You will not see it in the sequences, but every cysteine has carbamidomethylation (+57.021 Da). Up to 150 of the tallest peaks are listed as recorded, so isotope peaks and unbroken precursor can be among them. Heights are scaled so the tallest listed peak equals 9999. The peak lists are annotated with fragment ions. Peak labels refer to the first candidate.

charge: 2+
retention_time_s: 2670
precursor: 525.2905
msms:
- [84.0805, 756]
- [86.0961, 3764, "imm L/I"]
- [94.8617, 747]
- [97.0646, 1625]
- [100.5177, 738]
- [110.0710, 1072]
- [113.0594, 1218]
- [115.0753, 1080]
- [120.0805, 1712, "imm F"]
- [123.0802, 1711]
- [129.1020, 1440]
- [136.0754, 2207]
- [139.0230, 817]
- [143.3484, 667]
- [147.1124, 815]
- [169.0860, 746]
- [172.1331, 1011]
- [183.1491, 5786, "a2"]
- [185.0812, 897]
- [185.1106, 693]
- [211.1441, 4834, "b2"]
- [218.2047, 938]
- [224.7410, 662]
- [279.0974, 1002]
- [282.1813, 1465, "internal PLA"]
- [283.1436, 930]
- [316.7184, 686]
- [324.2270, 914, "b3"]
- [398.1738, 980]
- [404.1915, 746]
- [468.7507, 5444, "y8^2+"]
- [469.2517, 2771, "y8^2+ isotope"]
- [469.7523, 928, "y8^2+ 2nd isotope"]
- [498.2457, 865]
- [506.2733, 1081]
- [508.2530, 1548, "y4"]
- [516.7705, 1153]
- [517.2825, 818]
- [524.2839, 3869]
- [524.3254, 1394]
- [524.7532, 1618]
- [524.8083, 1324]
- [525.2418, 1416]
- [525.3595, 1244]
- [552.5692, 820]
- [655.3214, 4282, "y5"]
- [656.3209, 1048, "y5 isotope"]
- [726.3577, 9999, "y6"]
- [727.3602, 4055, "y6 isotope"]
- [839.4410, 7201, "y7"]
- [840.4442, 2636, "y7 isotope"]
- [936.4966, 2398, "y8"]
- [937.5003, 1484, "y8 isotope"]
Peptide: LPLAFFGER
Estimated probability: 0.98
Modifications: none; Calculated mass: 1048.5706 Da; Precursor mass error: -3.9 ppm; Share of listed intensity explained: 61%; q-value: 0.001; Order not shown by the fragments: F6-R9

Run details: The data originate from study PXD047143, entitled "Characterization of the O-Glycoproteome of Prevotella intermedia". The sample is from Prevotella intermedia ATCC 25611 = DSM 20706. Conditions of this sample: strain: ATCC 25611. The peptides come from proteins digested with trypsin. Data acquired on Orbitrap Fusion Lumos.